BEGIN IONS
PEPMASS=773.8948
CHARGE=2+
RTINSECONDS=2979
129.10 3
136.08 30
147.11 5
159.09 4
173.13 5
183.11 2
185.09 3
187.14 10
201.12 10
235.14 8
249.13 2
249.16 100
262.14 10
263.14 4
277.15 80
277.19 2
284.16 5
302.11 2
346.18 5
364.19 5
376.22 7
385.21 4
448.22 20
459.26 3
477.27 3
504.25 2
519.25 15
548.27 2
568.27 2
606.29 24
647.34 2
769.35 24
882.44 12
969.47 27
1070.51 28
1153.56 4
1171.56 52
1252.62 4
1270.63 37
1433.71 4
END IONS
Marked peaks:
129.10 → y1-18
136.08 → imm. Y
147.11 → y1
159.09 → imm. W
173.13 → int(VT-28)
183.11 → int(VT-18)
201.12 → int(VT)
235.14 → int(YV-28)
249.16 → a2
262.14 → y2
263.14 → int(YV)
277.15 → b2
302.11 → int(WD)
346.18 → int(YVT-18)
364.19 → int(YVT)
376.22 → b3
448.22 → y3
459.26 → b4-18
477.27 → b4
519.25 → y4
606.29 → y5
647.34 → b6-18
769.35 → y6
882.44 → y7
969.47 → y8
1070.51 → y9
1153.56 → y10-18
1171.56 → y10
1252.62 → y11-18
1270.63 → y11
Shortlist:
1. LYVTTSLYSAWDK (99%)
PTMs: none
Elemental formula: C73H107N15O22
Theoretical neutral mass: 1545.7715 Da
Precursor mass error: +2.3 ppm
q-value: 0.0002
Species: Bos taurus
Observed mass: 1545.775 Da

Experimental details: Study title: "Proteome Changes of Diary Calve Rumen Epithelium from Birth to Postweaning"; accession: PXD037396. Sample origin: Bos taurus. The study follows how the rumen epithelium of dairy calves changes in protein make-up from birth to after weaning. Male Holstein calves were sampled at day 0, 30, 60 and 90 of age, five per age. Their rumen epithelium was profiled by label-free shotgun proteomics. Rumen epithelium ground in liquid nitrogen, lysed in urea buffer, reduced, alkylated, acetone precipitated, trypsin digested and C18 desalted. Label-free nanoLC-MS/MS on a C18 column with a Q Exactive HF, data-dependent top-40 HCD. Enzymatic digestion was performed using trypsin. Spectra from Q Exactive HF, fragmentation method HCD.